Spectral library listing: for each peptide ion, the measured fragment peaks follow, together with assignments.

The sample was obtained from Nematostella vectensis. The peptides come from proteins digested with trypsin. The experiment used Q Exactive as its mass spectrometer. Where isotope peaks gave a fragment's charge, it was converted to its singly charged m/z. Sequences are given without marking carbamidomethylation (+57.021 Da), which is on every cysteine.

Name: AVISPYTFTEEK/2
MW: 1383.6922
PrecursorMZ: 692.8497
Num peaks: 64
193.097 6
197.128 4
201.123 11
218.150 4
237.123 3
251.151 4
280.165 5 int ISP-H2O
284.197 9 b3
290.113 4
298.175 6 int ISP
322.187 6
371.229 8 b4
418.204 6
531.288 6
533.287 5
607.354 5
614.306 4
631.379 5
632.334 12
650.379 5
653.309 4 y5
678.360 3
686.365 3
688.335 4
733.396 17
754.361 6 y6
768.434 4
768.445 6
792.737 4
846.399 7
867.508 3
872.422 4
887.463 9
896.443 25
911.961 4
917.425 8 y7
978.530 9
979.481 6
996.474 4 y8-H2O
997.494 46
1014.474 100 y8
1096.567 4
1101.508 61 y9
1127.652 6
1153.501 3
1175.608 7
1193.613 15
1214.595 24 y10
1366.687 6
1372.703 4
1469.702 8
1525.708 4
1552.736 17
1570.747 34
1655.840 6
1665.816 15
1683.830 39
1782.895 20
1839.921 44
1974.996 4
1984.978 6
2002.988 15
2163.033 4
2165.013 4
Est. probability: 90%

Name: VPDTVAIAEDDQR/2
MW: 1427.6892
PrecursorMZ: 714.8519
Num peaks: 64
120.081 12
129.102 59
130.086 6
147.112 16
169.134 16 a2
175.119 11 y1
197.128 8 b2
199.181 13
201.123 6 int TV
204.134 13
213.087 26 int PD
227.175 13
230.077 10
240.134 28
258.144 9
260.197 10
262.140 11
296.124 21 int PDT-H2O
299.100 11
303.177 72 y2
312.154 8 b3
314.134 32 int PDT
315.165 6
317.107 8
339.202 10
356.215 41
359.264 8
367.198 6
369.176 7
385.209 10 a4
395.193 25 b4-H2O
413.202 29 b4
418.208 10 y3
446.161 8
455.285 21
466.230 7
476.270 12
484.239 17 int PDTVA
512.271 8 b5
533.229 8 y4
555.307 4
583.311 12 b6
597.324 10 int PDTVAI
656.315 5 y12-H2O 2+
662.273 17 y5
705.345 19
706.365 19
733.311 61 y6
818.432 14
846.395 49 y7
874.483 13
917.431 100 y8
945.522 17
965.492 10
966.483 9
1016.497 27 y9
1056.562 7
1073.579 15
1117.544 19 y10
1172.645 16
1232.579 14 y11
1233.563 10
1329.620 14 y12
1430.772 32
Est. probability: 99%